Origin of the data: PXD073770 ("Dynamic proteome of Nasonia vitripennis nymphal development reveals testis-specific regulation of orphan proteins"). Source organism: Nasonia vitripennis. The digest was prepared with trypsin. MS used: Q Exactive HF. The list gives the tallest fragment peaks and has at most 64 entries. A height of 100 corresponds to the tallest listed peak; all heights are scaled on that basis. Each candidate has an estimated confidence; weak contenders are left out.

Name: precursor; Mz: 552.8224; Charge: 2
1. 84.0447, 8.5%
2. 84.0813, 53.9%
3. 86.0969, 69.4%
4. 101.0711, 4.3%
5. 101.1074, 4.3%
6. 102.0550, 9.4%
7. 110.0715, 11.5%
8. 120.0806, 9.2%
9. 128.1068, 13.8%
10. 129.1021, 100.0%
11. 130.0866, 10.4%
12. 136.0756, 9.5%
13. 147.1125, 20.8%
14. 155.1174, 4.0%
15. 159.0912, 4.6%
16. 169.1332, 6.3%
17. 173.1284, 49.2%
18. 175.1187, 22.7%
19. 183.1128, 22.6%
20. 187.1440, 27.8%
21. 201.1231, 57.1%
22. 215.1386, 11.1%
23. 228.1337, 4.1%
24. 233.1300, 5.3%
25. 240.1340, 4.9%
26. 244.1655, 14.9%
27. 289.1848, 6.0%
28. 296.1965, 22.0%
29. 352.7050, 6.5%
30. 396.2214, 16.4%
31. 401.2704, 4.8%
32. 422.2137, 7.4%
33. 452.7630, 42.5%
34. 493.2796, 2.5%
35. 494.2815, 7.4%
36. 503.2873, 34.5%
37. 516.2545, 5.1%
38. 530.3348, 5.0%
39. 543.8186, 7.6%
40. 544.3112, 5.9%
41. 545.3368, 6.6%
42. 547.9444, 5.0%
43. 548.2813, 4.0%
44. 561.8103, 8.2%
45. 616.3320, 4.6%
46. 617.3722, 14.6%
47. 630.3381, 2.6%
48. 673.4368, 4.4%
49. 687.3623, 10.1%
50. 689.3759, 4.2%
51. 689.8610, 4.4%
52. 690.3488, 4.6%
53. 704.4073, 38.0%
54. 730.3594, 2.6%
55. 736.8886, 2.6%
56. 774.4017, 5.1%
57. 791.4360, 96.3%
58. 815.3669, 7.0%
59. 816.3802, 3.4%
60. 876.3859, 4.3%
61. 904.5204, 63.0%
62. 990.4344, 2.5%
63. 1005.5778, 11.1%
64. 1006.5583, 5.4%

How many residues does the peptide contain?
The peptide is 10 residues long.

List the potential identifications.
VTLSSSNLKR (99%)

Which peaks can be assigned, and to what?
84.0813 [Imm-K-NH3] | 86.0969 [Imm-L/I] | 101.1074 [Imm-K] | 173.1284 [a_2] | 175.1187 [y_1] | 183.1128 [b_2-H2O] | 187.1440 [TL-CO internal] | 201.1231 [b_2] | 215.1386 [TL internal] | 228.1337 [NL internal] | 296.1965 [b_3-H2O] | 352.7050 [y_6²⁺] | 396.2214 [y_7²⁺] | 452.7630 [y_8²⁺] | 494.2815 [y_9-H2O²⁺] | 503.2873 [y_9²⁺] | 530.3348 [y_4] | 543.8186 [parent-H2O²⁺] | 544.3112 [parent-NH3²⁺] | 617.3722 [y_5] | 704.4073 [y_6] | 774.4017 [y_7-NH3] | 791.4360 [y_7] | 904.5204 [y_8]

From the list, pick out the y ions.
y1, y4, y5, y6, y7, y8 and y9.

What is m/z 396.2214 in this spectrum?
The peak at m/z 396.2214 belongs to y_7²⁺, i.e. the last 7 residues (SSSNLKR), charge 2+.

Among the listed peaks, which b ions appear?
b2.